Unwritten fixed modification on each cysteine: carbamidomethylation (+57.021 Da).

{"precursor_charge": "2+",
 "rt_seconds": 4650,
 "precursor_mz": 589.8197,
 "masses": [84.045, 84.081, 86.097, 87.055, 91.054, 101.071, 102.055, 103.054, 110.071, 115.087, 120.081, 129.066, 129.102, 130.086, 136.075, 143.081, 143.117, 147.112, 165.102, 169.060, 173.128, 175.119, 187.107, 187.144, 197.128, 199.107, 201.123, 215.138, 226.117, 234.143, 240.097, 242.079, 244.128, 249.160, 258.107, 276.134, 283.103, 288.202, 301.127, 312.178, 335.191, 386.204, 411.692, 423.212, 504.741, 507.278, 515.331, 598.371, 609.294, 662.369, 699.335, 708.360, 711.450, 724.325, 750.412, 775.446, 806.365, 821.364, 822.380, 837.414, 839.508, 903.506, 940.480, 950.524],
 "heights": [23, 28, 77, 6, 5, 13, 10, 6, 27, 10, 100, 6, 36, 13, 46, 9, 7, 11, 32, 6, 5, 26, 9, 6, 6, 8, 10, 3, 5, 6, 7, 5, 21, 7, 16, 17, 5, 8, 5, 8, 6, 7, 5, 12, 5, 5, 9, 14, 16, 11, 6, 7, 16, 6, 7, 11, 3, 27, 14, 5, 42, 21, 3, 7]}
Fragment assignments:
84.045 immonium Q-17
86.097 immonium L/I
87.055 immonium N
101.071 immonium Q
120.081 immonium F
175.119 y1
276.134 b2
288.202 y2
515.331 y4
662.369 y5
711.450 y6-64
775.446 y6
839.508 y7-64
903.506 y7
Ranking:
* FQQLM(ox)NILR (0.99)
Elemental formula: C52H87N15O14S
Mass error: -2.5 ppm
Explained intensity: 41%
Backbone bonds with an ion: 6 of 8
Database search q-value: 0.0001
Protein's organism: Mytilus edulis
Observed mass: 1177.625 Da

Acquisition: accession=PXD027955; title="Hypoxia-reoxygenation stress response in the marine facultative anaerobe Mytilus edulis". Sample from Mytilus edulis. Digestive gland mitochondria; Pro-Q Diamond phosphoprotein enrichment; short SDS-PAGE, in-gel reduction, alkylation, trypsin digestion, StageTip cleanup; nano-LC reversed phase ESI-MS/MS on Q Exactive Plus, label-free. Sample conditions: material: digestive gland mitochondria; extract: phosphoprotein enrichment; treatment: normoxic control. Cleaved with trypsin.